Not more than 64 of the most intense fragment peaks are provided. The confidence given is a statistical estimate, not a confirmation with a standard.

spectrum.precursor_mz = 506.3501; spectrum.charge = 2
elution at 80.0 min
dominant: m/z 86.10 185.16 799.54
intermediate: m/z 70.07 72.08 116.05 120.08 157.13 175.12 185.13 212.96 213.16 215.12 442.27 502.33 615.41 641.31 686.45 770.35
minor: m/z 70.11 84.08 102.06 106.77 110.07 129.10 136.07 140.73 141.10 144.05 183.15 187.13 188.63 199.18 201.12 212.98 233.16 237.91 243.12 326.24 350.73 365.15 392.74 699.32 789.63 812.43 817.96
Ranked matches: {"VILALTLLR": "confident, 99%"}
Modified residues: none | Monoisotopic mass: 1010.6852 Da | Precursor error: +0.4 ppm | Share of listed intensity explained: 60% | Source protein: Phylloquinone omega-hydroxylase CYP4F2-like (LOC507615, A0AAA9S7M4) | Protein positions: 520-528 | Precursor neutral mass: 1010.686 Da
Annotated peaks:
imm. V: 72.08
imm. L/I: 86.10
int LA-28: 157.13
y1: 175.12
int LA: 185.13
a2: 185.16
b2: 213.16
b3: 326.24
y4: 502.33
y5: 615.41
y6: 686.45
y7: 799.54

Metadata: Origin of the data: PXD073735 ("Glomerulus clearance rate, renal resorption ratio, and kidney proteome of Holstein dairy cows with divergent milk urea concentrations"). The sample material stems from Bos taurus. Proteins were proteolysed with trypsin. Measurements were performed with Q Exactive HF as the instrument.